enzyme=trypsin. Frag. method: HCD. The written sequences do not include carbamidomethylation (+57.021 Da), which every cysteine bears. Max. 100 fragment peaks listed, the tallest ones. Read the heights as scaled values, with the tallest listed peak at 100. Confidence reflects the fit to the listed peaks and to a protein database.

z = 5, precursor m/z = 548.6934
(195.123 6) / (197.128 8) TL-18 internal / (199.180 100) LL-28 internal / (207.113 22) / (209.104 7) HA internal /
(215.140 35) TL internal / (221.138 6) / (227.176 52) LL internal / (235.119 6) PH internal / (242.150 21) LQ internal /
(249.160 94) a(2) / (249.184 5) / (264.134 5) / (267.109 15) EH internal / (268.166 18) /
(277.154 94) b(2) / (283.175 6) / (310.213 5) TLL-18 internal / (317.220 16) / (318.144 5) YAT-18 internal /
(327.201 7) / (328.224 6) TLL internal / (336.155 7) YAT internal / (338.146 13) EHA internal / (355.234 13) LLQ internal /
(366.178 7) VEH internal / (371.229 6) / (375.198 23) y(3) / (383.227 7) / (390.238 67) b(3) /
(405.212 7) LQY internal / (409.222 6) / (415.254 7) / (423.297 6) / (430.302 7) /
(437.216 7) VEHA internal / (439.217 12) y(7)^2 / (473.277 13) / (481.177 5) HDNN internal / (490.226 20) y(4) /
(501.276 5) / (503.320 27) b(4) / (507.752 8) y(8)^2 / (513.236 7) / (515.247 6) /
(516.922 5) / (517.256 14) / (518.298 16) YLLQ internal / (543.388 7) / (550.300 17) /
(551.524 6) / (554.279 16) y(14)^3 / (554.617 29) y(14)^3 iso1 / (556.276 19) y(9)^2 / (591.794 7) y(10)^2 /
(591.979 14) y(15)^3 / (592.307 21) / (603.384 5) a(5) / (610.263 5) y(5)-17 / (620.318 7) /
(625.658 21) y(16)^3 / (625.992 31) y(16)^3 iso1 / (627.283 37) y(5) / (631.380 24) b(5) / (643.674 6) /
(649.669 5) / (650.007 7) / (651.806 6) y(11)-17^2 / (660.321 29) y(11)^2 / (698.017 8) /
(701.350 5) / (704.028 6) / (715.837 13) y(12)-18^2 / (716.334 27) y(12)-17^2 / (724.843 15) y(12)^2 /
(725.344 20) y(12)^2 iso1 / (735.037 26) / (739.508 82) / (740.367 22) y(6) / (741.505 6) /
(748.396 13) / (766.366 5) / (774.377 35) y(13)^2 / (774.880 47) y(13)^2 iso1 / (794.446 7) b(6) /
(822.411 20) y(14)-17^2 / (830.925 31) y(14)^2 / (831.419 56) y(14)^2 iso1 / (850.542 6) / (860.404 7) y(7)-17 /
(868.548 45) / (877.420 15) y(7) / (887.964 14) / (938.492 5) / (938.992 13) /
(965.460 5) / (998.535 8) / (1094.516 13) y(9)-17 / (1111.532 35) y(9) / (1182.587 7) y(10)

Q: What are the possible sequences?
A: IYLLQYATLLVEHAPHHIHDNNK [confident]

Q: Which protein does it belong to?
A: Transformation/transcription domain-associated protein (TRRAP, Q9Y4A5), residues 1830 to 1852.

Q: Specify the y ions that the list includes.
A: y3, y4, y5, y6, y7, y8, y9, y10, y11, y12, y13, y14, y15 and y16.

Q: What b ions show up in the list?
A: b2, b3, b4, b5 and b6.

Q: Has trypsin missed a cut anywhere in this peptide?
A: None were missed.